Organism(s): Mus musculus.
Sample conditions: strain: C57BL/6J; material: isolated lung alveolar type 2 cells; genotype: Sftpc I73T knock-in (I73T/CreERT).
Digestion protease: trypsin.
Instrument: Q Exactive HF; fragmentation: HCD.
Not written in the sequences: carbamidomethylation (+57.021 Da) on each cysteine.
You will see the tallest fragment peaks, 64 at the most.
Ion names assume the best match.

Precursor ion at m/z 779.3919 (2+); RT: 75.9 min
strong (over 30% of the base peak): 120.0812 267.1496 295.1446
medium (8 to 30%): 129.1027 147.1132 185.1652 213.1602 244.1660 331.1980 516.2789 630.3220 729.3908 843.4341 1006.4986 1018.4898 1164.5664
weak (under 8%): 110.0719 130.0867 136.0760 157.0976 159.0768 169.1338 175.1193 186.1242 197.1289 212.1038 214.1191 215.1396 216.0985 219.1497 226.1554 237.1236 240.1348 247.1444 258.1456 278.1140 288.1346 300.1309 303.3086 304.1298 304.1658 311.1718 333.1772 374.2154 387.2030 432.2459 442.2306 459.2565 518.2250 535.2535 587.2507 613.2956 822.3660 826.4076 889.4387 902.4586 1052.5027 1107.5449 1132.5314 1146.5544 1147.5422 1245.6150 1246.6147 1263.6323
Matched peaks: [(120.08, "F immonium"), (129.10, "y1-H2O"), (130.09, "y1-NH3"), (136.08, "Y immonium"), (147.11, "y1"), (157.10, "internal VG"), (159.08, "internal GT"), (186.12, "internal NV-CO"), (214.12, "internal NV"), (216.10, "internal QS"), (219.15, "internal FV-CO"), (226.16, "y2-H2O"), (240.13, "internal VGT-H2O"), (244.17, "y2"), (247.14, "internal FV"), (258.15, "internal VGT"), (267.15, "a2"), (278.11, "internal YN"), (295.14, "b2"), (300.13, "internal NGQ"), (304.17, "internal FVG"), (331.20, "y3"), (442.23, "y4-NH3"), (459.26, "y4"), (516.28, "y5"), (613.30, "y6-NH3"), (630.32, "y6"), (729.39, "y7"), (826.41, "y8-NH3"), (843.43, "y8"), (1006.50, "y9"), (1107.54, "y10"), (1146.55, "y11-H2O"), (1147.54, "y11-NH3"), (1164.57, "y11"), (1245.62, "y12-H2O"), (1246.61, "y12-NH3"), (1263.63, "y12")]
Match: FFVGTYNVNGQSPK - confident
Bonds covered: 12 of 13 | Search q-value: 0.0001 | Source protein: Type II inositol 1,4,5-trisphosphate 5-phosphatase (Inpp5b, Q8K337) | Position in protein: 347-360 | Taxon: Mus musculus | Order not fixed by the main ion series: none